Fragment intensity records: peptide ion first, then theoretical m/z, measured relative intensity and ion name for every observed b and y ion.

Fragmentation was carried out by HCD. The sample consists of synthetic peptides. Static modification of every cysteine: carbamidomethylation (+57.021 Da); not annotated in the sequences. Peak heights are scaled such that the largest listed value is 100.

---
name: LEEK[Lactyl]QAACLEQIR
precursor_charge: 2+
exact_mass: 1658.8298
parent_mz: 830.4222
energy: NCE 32
masses: [175.1190, 243.1339, 288.2030, 372.1765, 416.2616, 480.7502, 501.7317, 544.7795, 545.3042, 572.2926, 622.7950, 644.8375, 658.3882, 700.3512, 771.3883, 842.4254, 960.4931, 1002.4561]
heights: [100, 35, 36, 28, 18, 5, 3, 2, 27, 20, 7, 1, 41, 14, 9, 3, 2, 2]
assignment: ["y1+", "b2+", "y2+", "b3+", "y3+", "y8++", "b8++", "y9++", "y4+", "b4+", "b10++", "y10++", "y5+", "b5+", "b6+", "b7+", "y8+", "b8+"]

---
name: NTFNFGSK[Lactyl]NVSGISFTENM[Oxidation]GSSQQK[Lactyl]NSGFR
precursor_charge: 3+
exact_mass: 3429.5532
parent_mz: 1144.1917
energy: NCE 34
masses: [175.1190, 216.0979, 379.2088, 466.2408, 580.2838, 634.7990, 780.3999, 908.4584, 1036.5171, 1123.5491, 1267.6025, 1268.5906]
heights: [78, 40, 29, 58, 85, 23, 73, 55, 36, 63, 100, 73]
assignment: ["y1+", "b2+", "y3+", "y4+", "y5+", "b11++", "y6+", "y7+", "y8+", "y9+", "y11+", "b11+"]

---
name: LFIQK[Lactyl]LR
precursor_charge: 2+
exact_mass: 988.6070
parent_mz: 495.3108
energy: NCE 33
masses: [175.1190, 261.1598, 288.2030, 308.6925, 365.2345, 438.7687, 488.3191, 616.3777, 729.4617, 876.5302]
heights: [15, 30, 8, 2, 3, 1, 23, 66, 100, 31]
assignment: ["y1+", "b2+", "y2+", "y4++", "y5++", "y6++", "y3+", "y4+", "y5+", "y6+"]

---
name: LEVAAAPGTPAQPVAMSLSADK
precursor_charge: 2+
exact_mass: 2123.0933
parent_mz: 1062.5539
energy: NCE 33
masses: [147.1128, 243.1339, 262.1397, 333.1768, 342.2024, 413.2395, 420.2089, 484.2766, 533.2930, 555.3137, 620.3250, 657.8397, 751.3655, 785.4007, 810.4356, 822.4026, 1018.5237, 1146.5823, 1314.6722, 1415.7198, 1472.7413, 1569.7941, 1640.8312]
heights: [13, 48, 10, 6, 25, 16, 18, 23, 6, 13, 21, 7, 17, 10, 6, 25, 93, 13, 61, 7, 13, 100, 10]
assignment: ["y1+", "b2+", "y2+", "y3+", "b3+", "b4+", "y4+", "b5+", "y5+", "b6+", "y6+", "y13++", "y7+", "y16++", "b9+", "y8+", "y10+", "y11+", "y13+", "y14+", "y15+", "y16+", "y17+"]

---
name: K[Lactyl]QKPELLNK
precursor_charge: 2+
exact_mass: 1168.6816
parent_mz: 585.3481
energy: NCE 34
masses: [147.1128, 261.1557, 329.1819, 357.2133, 374.2398, 398.7318, 421.2607, 455.2738, 457.2769, 487.3239, 616.3665, 683.3723, 713.4192, 796.4564, 841.5142, 909.5404, 969.5728, 1023.5833]
heights: [56, 77, 86, 7, 20, 14, 3, 3, 18, 16, 6, 20, 100, 39, 66, 41, 11, 15]
assignment: ["y1+", "y2+", "b2+", "y6++", "y3+", "b6++", "y7++", "b7++", "b3+", "y4+", "y5+", "b5+", "y6+", "b6+", "y7+", "b7+", "y8+", "b8+"]

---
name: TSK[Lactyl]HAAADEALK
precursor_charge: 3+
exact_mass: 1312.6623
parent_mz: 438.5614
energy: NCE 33
masses: [147.1128, 189.0870, 260.1969, 263.6346, 288.1554, 299.1532, 331.2340, 334.6718, 389.2031, 427.7038, 460.2766, 463.2405, 492.2251, 526.2620, 563.2986, 575.3035, 597.2991, 606.8146, 646.3406, 668.3362, 717.3777, 739.3734, 788.4149, 854.4003, 925.4738, 983.4429, 1054.4800]
heights: [100, 19, 50, 21, 20, 11, 38, 7, 6, 13, 44, 93, 7, 26, 28, 40, 19, 45, 68, 16, 61, 7, 89, 18, 42, 13, 6]
assignment: ["y1+", "b2+", "y2+", "b4++", "y5++", "b5++", "y3+", "b6++", "b3+", "b8++", "y4+", "y9++", "b9++", "b4+", "y10++", "y5+", "b5+", "y11++", "y6+", "b6+", "y7+", "b7+", "y8+", "b8+", "y9+", "b9+", "b10+"]